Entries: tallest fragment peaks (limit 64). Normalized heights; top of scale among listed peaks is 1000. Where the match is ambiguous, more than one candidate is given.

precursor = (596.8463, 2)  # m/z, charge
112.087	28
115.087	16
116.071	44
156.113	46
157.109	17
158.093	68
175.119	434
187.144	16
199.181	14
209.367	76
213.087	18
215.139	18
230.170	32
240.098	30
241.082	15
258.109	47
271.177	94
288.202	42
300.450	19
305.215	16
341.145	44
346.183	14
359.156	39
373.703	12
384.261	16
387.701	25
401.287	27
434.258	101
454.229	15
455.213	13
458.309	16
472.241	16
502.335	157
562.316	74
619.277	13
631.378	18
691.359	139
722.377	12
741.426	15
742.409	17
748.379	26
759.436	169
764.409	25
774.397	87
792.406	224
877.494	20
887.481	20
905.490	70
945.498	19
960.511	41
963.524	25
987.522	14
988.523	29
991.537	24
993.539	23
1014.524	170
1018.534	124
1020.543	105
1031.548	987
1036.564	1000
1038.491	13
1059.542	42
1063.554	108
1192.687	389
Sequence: (tmtpro)-EQETILR
Posterior probability: 99%
Intensity explained: 42%; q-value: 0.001; Source protein: Titin (TTN, Q8WZ42); Residues: 668-674
Fragment assignments: 112.09 = R-NH3 immonium, 157.11 = y_1-H2O, 158.09 = y_1-NH3, 175.12 = y_1, 271.18 = y_2-NH3, 288.20 = y_2, 305.22 = whole tag, 341.15 = QET-H2O internal, 359.16 = QET internal, 384.26 = y_3-NH3, 401.29 = y_3, 434.26 = b_1, 472.24 = QETI internal, 502.34 = y_4, 562.32 = b_2, 631.38 = y_5, 691.36 = b_3, 741.43 = y_6-H2O, 742.41 = y_6-NH3, 759.44 = y_6, 764.41 = a_4, 774.40 = b_4-H2O, 792.41 = b_4, 877.49 = a_5, 887.48 = b_5-H2O, 905.49 = b_5, 1192.69 = precursor

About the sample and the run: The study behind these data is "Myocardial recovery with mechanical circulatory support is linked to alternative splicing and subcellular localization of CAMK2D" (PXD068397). Material from Homo sapiens was analysed. Peptides were produced with trypsin as the protease. Spectra from Q Exactive HF-X. Processing: isotope clusters collapsed and converted to charge 1; other peaks left as measured.